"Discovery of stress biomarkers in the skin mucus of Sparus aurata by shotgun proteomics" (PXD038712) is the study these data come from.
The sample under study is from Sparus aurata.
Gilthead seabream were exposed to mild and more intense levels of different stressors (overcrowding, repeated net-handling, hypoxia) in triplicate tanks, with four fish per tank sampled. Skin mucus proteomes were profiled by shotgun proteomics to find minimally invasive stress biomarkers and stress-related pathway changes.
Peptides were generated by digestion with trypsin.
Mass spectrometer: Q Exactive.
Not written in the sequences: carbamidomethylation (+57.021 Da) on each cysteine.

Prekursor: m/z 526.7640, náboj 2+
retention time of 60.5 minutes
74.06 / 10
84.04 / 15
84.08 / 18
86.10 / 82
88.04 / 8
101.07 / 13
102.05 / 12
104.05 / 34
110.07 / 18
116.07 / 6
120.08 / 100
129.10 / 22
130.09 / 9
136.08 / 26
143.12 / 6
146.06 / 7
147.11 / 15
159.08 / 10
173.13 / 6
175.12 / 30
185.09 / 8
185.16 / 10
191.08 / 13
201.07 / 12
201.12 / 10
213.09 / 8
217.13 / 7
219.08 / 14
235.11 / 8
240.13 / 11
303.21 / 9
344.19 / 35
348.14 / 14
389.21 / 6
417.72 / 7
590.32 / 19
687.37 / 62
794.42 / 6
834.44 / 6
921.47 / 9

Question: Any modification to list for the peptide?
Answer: None.

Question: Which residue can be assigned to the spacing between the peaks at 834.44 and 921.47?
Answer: Difference 87.03, in line with serine (S) (residue mass 87.03).

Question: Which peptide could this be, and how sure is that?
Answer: MSFPSSIQR [99%]

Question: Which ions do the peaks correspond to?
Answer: y1 at 175.12, y5 at 590.32, y6 at 687.37, y6^2 at 344.19, y7 at 834.44, y7^2 at 417.72, y8 at 921.47, b2 at 219.08, b2-H2O at 201.07, b3-H2O at 348.14, a2 at 191.08, internal SI-CO at 173.13, internal PS at 185.09, internal SI at 201.12, internal SF at 235.11, imm(Q-NH3) at 84.04, imm(L/I) at 86.10, imm(Q) at 101.07, imm(M) at 104.05, imm(F) at 120.08

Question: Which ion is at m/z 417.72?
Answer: Peak at m/z 417.72, assigned y7^2: the last 7 residues (FPSSIQR), charge 2+.